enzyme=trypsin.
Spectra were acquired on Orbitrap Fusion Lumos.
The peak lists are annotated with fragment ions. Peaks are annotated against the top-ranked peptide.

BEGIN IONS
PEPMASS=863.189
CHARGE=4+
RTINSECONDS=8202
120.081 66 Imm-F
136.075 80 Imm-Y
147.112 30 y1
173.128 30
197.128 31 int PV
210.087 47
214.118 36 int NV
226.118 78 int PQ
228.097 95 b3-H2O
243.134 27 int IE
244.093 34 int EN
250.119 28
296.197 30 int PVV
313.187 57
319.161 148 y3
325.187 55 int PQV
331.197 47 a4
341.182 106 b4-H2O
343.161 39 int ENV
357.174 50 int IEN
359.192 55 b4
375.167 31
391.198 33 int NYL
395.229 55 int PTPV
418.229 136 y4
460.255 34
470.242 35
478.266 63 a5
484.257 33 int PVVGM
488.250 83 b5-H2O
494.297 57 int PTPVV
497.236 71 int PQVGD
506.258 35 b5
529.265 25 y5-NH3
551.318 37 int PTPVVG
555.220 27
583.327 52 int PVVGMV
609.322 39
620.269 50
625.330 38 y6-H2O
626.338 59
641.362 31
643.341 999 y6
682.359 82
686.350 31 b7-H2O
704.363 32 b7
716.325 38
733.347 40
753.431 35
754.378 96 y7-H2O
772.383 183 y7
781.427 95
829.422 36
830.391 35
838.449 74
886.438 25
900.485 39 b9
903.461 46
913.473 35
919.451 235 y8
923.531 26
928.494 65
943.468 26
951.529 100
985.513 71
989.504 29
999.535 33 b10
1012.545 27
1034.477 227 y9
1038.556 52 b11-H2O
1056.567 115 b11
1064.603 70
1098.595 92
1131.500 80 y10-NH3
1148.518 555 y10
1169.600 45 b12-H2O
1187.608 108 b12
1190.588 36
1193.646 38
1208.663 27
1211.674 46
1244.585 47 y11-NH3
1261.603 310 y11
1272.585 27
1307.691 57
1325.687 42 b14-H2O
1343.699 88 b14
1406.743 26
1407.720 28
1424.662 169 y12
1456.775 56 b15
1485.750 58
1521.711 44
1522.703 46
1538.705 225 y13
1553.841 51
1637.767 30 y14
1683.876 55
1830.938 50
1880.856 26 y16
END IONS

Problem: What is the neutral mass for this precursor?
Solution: The neutral mass is 3448.727 Da, from (m/z − 1.00728) × 4.

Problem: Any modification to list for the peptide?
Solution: No modifications to list.

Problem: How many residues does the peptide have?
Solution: 32 amino acid residues.

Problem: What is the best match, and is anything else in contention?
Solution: GTSIFPTPVVGMVGLIENVNYLNDFEPQVGDK
ID confidence: secure